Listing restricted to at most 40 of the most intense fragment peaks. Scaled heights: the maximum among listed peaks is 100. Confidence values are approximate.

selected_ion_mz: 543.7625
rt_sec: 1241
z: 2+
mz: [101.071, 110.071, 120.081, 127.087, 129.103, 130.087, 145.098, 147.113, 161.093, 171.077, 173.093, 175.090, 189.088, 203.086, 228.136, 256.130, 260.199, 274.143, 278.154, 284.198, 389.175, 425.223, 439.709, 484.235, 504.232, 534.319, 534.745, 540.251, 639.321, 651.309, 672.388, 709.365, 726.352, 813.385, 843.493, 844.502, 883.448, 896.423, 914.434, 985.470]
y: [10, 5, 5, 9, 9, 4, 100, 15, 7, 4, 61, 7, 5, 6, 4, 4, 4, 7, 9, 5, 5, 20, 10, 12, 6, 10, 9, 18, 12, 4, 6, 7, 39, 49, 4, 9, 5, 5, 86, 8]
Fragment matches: 147.113: y1 +K; 278.154: y2 +M; 425.223: y3 +F; 540.251: y4 +D; 639.321: y5 +V; 726.352: y6 +S; 813.385: y7 +S; 914.434: y8 +T; 985.470: y9 +A; 173.093: b2 +TA; 274.143: b3 +T; 129.103: y1-H2O; 130.087: y1-NH3; 896.423: y8-H2O; 484.235: y9-H2O^2; 256.130: b3-H2O; 145.098: a2; 161.093: internal-TS-CO; 171.077: internal-TS-H2O; 189.088: internal-TS; 120.081: imm(F)
Assignment: TATSSVDFMK
Reliability: secure, 99%
PTMs: none
Theoretical neutral mass: 1085.5063 Da
Precursor mass error: +3.8 ppm
Matched intensity: 79%
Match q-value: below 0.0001
Observed mass: 1085.510 Da
Order taken from the database: none

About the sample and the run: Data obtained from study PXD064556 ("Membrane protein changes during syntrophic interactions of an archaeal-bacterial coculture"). Organisms in this study: Nitratidesulfovibrio vulgaris str. Hildenborough and Methanococcus maripaludis S2. Conditions of this sample: material: whole cells; medium: CCMA medium, anaerobic, 37 °C; time: stationary phase. Proteins were subjected to digestion with trypsin. Acquisition: HCD on Orbitrap Exploris 480.